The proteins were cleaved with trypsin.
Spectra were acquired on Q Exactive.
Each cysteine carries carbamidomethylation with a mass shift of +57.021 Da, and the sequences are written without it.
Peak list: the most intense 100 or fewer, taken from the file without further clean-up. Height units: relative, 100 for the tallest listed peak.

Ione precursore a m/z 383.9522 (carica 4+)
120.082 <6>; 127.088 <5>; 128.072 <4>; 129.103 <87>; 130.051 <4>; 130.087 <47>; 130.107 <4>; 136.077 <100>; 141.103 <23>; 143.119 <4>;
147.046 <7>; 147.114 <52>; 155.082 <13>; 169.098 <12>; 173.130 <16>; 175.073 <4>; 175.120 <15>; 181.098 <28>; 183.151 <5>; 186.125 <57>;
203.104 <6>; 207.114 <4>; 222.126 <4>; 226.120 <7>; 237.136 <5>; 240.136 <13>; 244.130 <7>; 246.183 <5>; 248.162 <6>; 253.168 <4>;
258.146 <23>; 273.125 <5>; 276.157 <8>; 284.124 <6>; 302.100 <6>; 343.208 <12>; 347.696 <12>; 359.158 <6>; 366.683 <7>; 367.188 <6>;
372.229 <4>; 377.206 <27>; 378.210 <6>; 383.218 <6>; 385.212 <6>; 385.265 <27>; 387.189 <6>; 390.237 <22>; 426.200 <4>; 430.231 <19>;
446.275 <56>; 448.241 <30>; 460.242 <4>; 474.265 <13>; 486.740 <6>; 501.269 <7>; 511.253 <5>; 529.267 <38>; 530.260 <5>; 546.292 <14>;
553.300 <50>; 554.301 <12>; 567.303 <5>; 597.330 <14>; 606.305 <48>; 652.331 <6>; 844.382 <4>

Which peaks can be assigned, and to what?
y(1) = 147.114; y(2) = 276.157; y(3) = 377.206; y(4) = 448.241; b(2) = 244.130; b(3) = 359.158; b(5) = 529.267; b(9)++ = 486.740; y(1)-H2O = 129.103; y(1)-NH3 = 130.087; y(2)-H2O = 258.146; y(4)-H2O = 430.231; b(2)-H2O = 226.120; b(5)-H2O = 511.253; a(5) = 501.269; int(DDA) = 302.100; int(KEE) = 387.189; y(1)-H2O isotope = 130.107; y(3) isotope = 378.210

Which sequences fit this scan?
{"KDDAVKEEGLATEK": 0.99}

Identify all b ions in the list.
b2, b3, b5 and b9.

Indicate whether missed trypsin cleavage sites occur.
After K1 and K6; 2 in total.